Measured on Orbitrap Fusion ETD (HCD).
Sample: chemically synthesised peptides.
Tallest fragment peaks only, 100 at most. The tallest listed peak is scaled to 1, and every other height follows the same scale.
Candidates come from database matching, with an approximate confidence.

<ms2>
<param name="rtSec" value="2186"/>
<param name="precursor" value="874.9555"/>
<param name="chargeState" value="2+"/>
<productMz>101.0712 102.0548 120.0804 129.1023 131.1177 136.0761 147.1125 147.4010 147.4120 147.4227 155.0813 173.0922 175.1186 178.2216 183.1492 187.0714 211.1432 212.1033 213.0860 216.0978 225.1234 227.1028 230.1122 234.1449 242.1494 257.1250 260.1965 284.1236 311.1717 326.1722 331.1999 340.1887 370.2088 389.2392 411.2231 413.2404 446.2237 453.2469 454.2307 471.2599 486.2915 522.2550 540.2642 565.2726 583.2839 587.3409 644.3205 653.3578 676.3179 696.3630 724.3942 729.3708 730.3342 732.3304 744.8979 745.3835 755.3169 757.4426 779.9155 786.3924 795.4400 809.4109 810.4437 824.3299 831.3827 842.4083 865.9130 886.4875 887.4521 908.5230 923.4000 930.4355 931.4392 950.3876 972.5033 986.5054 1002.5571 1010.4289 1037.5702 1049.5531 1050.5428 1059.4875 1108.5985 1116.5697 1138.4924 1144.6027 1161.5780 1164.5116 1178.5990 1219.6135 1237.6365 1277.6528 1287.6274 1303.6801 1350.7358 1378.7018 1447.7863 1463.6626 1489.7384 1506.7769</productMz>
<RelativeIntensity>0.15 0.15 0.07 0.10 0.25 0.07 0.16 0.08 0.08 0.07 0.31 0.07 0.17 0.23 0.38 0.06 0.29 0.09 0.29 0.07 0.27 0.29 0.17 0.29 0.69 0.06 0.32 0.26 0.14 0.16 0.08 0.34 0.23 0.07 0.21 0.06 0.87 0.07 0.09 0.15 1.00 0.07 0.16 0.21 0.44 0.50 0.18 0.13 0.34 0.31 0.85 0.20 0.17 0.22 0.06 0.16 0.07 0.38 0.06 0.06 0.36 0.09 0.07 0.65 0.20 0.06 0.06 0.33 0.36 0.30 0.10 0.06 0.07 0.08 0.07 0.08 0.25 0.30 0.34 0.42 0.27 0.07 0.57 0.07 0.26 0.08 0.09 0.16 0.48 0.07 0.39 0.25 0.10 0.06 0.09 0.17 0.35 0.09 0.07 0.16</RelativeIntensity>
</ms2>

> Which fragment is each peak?
102.0548 is immonium E, 129.1023 is y(1)-H2O, 147.1125 is y(1), 155.0813 is b(2)-H2O, 173.0922 is b(2), 234.1449 is y(2), 284.1236 is b(3)-H2O, 340.1887 is EPL internal, 411.2231 is PLEA internal, 413.2404 is AEIV internal, 446.2237 is y(4), 540.2642 is PLEAE internal, 565.2726 is y(5)-H2O, 583.2839 is y(5), 653.3578 is PLEAEI internal, 696.3630 is y(6), 724.3942 is y(13)^2+, 779.9155 is y(14)-H2O^2+, 795.4400 is y(7), 908.5230 is y(8), 1037.5702 is y(9), 1108.5985 is y(10), 1219.6135 is y(11)-H2O, 1237.6365 is y(11), 1303.6801 is b(12), 1350.7358 is y(12), 1447.7863 is y(13)

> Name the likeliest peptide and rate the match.
ATEPLEAEIVLHPDSK - 0.99

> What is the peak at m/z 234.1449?
mz=234.1449; ion=y(2); description=the last 2 residues (SK), charge 1+

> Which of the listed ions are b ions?
b2 and b12.